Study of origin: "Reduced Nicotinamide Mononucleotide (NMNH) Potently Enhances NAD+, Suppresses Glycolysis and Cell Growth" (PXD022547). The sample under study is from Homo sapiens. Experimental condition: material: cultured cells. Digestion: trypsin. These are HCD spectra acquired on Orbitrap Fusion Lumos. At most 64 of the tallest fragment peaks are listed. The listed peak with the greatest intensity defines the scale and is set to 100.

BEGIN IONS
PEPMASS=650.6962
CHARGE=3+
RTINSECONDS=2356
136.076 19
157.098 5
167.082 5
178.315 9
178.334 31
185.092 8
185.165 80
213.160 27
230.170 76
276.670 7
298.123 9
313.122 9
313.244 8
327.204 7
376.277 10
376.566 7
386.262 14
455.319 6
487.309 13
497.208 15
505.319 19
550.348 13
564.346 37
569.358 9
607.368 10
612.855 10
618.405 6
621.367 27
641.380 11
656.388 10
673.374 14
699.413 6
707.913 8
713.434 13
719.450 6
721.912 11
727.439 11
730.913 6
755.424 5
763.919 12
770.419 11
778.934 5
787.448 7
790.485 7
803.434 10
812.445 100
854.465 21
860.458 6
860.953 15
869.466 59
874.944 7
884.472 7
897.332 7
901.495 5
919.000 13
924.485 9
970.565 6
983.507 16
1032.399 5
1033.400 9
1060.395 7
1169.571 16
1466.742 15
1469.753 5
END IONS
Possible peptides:
1. IVNPK(tmt)GEEK(tmt)PSMY, probability 99%
Modified residues: a TMT 6/10/11-plex tag on K5 and a TMT 6/10/11-plex tag on K9
Theoretical neutral mass: 1949.0698 Da
From protein: Proteasome activator complex subunit 2 (PSME2, Q9UL46)
Species: Homo sapiens
Precursor neutral mass: 1949.067 Da
Residues whose order the peaks leave open: G6-E7, P10-S11, M12-Y13
Marked peaks:
Y immonium: 136.076
int. PS-CO: 157.098
int. PS-H2O: 167.082
int. PS: 185.092
a2: 185.165
b2: 213.160
tag ion: 230.170
y2: 313.122
b3: 327.204
int. PK(tmt): 455.319
int. EK(tmt): 487.309
y4: 497.208
int. NPK(tmt): 569.358
int. PK(tmt)GE: 641.380
int. K(tmt)GEE: 673.374
b9^2: 727.439
y9^2: 763.919
y10-H2O^2: 803.434
y10^2: 812.445
y5: 854.465
y11-H2O^2: 860.458
y11-NH3^2: 860.953
y11^2: 869.466
y12^2: 919.000
y6: 983.507
y8: 1169.571